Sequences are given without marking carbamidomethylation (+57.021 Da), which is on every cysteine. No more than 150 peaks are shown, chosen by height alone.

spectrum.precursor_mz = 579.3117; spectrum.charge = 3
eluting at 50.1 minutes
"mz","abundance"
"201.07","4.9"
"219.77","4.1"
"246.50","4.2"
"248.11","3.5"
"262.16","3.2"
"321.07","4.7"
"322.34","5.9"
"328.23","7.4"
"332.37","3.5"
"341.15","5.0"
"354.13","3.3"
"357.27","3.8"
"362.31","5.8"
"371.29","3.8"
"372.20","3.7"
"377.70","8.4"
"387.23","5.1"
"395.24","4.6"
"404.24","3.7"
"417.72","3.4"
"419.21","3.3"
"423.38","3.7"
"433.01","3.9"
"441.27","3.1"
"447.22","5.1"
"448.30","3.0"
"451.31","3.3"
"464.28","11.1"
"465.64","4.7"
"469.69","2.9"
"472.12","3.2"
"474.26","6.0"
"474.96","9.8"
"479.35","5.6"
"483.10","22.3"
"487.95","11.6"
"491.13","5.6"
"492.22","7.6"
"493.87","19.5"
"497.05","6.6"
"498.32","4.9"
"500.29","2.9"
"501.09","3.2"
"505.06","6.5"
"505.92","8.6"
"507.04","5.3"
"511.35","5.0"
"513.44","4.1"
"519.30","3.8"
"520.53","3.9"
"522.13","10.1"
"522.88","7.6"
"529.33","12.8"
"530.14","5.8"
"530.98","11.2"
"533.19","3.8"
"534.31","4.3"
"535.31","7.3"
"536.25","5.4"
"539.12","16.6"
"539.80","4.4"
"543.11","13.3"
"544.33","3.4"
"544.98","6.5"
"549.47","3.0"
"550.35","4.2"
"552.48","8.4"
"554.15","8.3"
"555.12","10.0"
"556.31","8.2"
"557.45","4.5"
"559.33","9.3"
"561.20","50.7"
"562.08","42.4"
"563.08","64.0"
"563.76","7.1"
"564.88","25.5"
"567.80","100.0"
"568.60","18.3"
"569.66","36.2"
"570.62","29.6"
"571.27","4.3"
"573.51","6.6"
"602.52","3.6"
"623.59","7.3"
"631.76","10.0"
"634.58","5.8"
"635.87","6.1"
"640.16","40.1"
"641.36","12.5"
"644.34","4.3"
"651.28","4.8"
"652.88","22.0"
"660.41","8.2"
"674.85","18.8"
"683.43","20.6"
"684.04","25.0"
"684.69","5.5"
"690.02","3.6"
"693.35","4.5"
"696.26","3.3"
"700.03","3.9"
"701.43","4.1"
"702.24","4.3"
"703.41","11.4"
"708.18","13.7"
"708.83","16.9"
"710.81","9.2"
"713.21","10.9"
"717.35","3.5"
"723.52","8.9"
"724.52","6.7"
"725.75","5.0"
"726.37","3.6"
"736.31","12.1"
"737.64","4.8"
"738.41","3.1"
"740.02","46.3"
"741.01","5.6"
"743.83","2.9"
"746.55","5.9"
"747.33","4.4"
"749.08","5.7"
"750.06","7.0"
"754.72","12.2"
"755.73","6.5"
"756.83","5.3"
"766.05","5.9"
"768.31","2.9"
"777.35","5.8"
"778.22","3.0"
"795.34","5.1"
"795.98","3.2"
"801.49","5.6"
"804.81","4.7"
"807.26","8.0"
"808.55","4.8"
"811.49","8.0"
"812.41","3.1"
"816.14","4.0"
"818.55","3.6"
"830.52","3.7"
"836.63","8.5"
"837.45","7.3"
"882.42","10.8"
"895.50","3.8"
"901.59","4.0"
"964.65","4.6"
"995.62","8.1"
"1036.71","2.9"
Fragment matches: 248.11 y2 | 371.29 b3 | 377.70 b7-H2O^2 | 395.24 y3 | 483.10 y8^2 | 493.87 y13^3 | 543.11 b10^2 | 640.16 y11^2 | 683.43 y12^2 | 723.52 y6 | 740.02 y13^2 | 836.63 y7 | 882.42 b8-H2O
Suggested sequence: QELSNSLQIAEKFTK
Estimated confidence: 0.99
Could also be: none found
Mods: none
Calculated mass: 1734.9152 Da
Precursor mass error: -1.1 ppm
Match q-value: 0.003
Taxon: Canis lupus

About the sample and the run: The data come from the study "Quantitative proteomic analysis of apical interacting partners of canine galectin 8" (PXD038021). Species: Canis lupus familiaris. Recorded for this sample: treatment: GST-galectin 8 pull-down; extract: apical biotinylation and two-step affinity purification. Enzyme used for proteolysis: trypsin. Run on LTQ Orbitrap Elite, fragmented with CID. MS2 resolution: low (0.5 m/z tolerance).